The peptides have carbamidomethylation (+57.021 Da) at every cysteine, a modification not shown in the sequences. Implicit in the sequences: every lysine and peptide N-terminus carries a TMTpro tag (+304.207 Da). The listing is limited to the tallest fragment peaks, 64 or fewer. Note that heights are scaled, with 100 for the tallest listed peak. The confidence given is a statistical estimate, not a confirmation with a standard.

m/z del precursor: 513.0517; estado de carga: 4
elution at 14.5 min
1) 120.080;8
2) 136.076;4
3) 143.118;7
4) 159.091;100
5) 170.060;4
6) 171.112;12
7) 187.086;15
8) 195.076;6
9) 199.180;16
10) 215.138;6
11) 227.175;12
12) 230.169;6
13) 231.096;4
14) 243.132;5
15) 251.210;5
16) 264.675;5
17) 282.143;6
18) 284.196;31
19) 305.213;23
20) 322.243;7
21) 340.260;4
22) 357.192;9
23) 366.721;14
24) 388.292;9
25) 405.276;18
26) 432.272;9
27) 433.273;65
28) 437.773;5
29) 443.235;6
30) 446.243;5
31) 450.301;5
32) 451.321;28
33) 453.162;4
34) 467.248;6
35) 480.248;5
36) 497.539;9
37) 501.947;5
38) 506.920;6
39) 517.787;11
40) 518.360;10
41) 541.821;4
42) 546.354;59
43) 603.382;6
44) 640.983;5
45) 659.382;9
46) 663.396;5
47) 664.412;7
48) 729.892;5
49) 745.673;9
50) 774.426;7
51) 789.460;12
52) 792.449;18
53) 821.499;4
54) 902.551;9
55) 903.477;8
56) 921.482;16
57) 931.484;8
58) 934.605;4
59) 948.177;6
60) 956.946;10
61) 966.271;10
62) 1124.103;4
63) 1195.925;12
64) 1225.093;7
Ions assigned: y1 +K 451.321 | y3 +T[Dehydrated]E 663.396 | y4 +E 792.449 | y5 +E 921.482 | y6++ +I 517.787 | y9++ +GLL 659.382 | b1 +Q 433.273 | b2 +L 546.354 | b4 +WG 789.460 | b5 +L 902.551 | y4-H2O 774.426 | y5-H2O 903.477 | a1 405.276 | a2 518.360 | int. GL-CO 143.118 | int. GL 171.112 | int. LL-CO 199.180 | int. IE-CO 215.138 | int. LL 227.175 | int. IE 243.132 | int. GLL 284.196 | int. LLI 340.260 | int. LWG 357.192 | imm(W) 159.091 | tag ion 305.213
Candidate: QLWGLLIEET[Dehydrated]EK
Estimated confidence: 50%
Competing matches: QLWGLLIEETE[Dehydrated]K 30%; QLWGLLIEE[Dehydrated]TEK 5%
Localization is not certain.
Organism: Homo sapiens

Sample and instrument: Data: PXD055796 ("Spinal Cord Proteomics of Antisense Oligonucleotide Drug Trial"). Derived from Homo sapiens. Sample details: run type: fraction series; material: spinal cord tissue; extract: high-pH reversed-phase peptide fraction; fraction: 06. Proteolysis: trypsin. Instrument = Orbitrap Astral; fragmentation = HCD.